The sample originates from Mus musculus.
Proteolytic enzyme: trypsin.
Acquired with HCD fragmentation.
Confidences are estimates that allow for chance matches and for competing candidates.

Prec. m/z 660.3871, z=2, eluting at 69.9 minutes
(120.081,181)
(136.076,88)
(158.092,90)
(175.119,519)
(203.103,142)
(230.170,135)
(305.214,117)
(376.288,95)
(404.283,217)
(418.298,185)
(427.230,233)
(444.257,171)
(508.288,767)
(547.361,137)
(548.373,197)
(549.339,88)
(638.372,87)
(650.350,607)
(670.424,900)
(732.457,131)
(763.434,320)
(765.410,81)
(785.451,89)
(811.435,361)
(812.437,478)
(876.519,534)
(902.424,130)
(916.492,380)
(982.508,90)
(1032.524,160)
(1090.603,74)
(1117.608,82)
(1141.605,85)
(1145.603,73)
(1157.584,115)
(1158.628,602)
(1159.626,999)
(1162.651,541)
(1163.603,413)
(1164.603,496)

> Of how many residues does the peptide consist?
The peptide has 9 residues.

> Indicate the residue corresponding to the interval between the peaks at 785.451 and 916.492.
The two peaks differ by 131.041; this matches methionine (M), residue mass 131.040.

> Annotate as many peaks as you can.
175.119 y1+ +R, 444.257 y4+ +PTA, 670.424 y6+ +LL, 785.451 y7+ +D, 916.492 y8+ +M, 404.283 b1+ +(tmtpro)-V, 650.350 b3+ +MD, 763.434 b4+ +L, 876.519 b5+ +L, 158.092 y1-NH3+, 427.230 y4-NH3+, 376.288 a1+, 305.214 whole tag

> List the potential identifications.
(tmtpro)-VMDLLPTAR, probability 0.99

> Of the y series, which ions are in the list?
y1, y4, y6, y7 and y8.

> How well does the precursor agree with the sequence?
From the calculated m/z, 660.3875, an error of -0.5 ppm follows.

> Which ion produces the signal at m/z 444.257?
Assignment for m/z 444.257: y4+, i.e. the last 4 residues (PTAR), charge 1+.

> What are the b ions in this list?
b1, b3, b4 and b5.